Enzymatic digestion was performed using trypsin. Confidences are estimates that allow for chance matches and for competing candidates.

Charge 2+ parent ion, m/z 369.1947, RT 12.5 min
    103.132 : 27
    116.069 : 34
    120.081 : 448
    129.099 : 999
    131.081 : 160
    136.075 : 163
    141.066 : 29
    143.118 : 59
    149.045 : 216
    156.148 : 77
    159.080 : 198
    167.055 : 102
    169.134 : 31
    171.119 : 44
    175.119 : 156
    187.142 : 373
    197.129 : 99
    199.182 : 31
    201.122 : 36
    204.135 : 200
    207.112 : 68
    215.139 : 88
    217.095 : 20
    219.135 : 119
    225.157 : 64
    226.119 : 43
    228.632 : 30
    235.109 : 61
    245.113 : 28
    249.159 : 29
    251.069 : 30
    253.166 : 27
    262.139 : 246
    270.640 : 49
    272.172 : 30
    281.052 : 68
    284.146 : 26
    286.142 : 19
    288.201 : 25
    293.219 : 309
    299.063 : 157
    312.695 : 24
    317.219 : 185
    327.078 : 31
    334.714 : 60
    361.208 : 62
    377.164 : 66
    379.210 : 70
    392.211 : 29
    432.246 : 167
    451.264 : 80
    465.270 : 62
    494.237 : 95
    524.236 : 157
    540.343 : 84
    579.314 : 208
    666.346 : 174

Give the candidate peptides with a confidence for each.
ASFDLGK, probability 98%

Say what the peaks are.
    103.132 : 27 [none]
    116.069 : 34 [none]
    120.081 : 448 [immonium F]
    129.099 : 999 [none]
    131.081 : 160 [a2+]
    136.075 : 163 [none]
    141.066 : 29 [b2-H2O+]
    143.118 : 59 [none]
    149.045 : 216 [none]
    156.148 : 77 [none]
    159.080 : 198 [none]
    167.055 : 102 [none]
    169.134 : 31 [none]
    171.119 : 44 [none]
    175.119 : 156 [none]
    187.142 : 373 [none]
    197.129 : 99 [none]
    199.182 : 31 [none]
    201.122 : 36 [none]
    204.135 : 200 [y2+]
    207.112 : 68 [none]
    215.139 : 88 [none]
    217.095 : 20 [none]
    219.135 : 119 [none]
    225.157 : 64 [none]
    226.119 : 43 [none]
    228.632 : 30 [none]
    235.109 : 61 [none]
    245.113 : 28 [none]
    249.159 : 29 [none]
    251.069 : 30 [none]
    253.166 : 27 [none]
    262.139 : 246 [none]
    270.640 : 49 [none]
    272.172 : 30 [none]
    281.052 : 68 [none]
    284.146 : 26 [none]
    286.142 : 19 [int. DLG]
    288.201 : 25 [none]
    293.219 : 309 [none]
    299.063 : 157 [none]
    312.695 : 24 [none]
    317.219 : 185 [y3+]
    327.078 : 31 [none]
    334.714 : 60 [none]
    361.208 : 62 [none]
    377.164 : 66 [none]
    379.210 : 70 [none]
    392.211 : 29 [none]
    432.246 : 167 [y4+]
    451.264 : 80 [none]
    465.270 : 62 [none]
    494.237 : 95 [none]
    524.236 : 157 [none]
    540.343 : 84 [none]
    579.314 : 208 [y5+]
    666.346 : 174 [y6+]

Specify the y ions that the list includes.
y2, y3, y4, y5 and y6.

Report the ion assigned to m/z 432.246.
For m/z 432.246, the assignment is y4+: the last 4 residues (DLGK), charge 1+.

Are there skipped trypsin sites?
Zero missed sites.